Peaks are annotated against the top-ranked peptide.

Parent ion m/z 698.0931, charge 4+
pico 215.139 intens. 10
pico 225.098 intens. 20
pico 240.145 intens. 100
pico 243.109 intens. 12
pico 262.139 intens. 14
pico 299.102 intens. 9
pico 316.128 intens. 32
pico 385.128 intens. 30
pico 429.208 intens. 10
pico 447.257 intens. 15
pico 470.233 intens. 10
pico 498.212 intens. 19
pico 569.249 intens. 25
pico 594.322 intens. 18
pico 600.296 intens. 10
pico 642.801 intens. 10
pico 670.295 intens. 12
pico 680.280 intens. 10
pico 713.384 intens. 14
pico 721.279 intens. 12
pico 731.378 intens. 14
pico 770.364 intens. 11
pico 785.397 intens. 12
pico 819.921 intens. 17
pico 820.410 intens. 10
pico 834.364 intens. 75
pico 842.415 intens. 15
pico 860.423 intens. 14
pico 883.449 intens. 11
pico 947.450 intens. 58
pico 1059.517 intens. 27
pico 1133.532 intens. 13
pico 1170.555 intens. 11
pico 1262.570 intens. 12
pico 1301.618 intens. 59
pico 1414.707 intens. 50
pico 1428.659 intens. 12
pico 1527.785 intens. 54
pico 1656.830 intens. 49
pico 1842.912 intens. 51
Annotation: y2 +DK = 262.139, y4 +GK = 447.257, y5 +F = 594.322, y6 +H = 731.378, y7 +E = 860.423, y9 +AQ = 1059.517, y11 +NQ = 1301.618, y12 +L = 1414.707, y13 +L = 1527.785, y14 +E = 1656.830, y15 +W = 1842.912, b7 = 721.279, b8 +L = 834.364, b9 +I = 947.450, b10 +W = 1133.532, b11 +E = 1262.570, y7-H2O = 842.415, y10-NH3 = 1170.555, y11-NH3^2 = 642.801, y14-H2O^2 = 819.921, y14-NH3^2 = 820.410, b8-CH4SO = 770.364, b9-CH4SO = 883.449, int(NQ) = 243.109, int(WE) = 316.128
Sequences that fit: {"SM[Oxidation]GGKEDLIWELLNQAQEHFGKDK": 0.99}
Elemental formula: C122H189N33O40S | Mass error: -2.1 ppm | Intensity explained: 69% | Source protein: Serotransferrin (TF, P02787) | Residues: 274-297

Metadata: The analysed material came from Homo sapiens. Sample details: material: cerebrospinal fluid. Protease used: trypsin. Instrument | Q Exactive. Peaks come from MaxQuant's processed lists, in which most multiply charged fragments are given as 1+.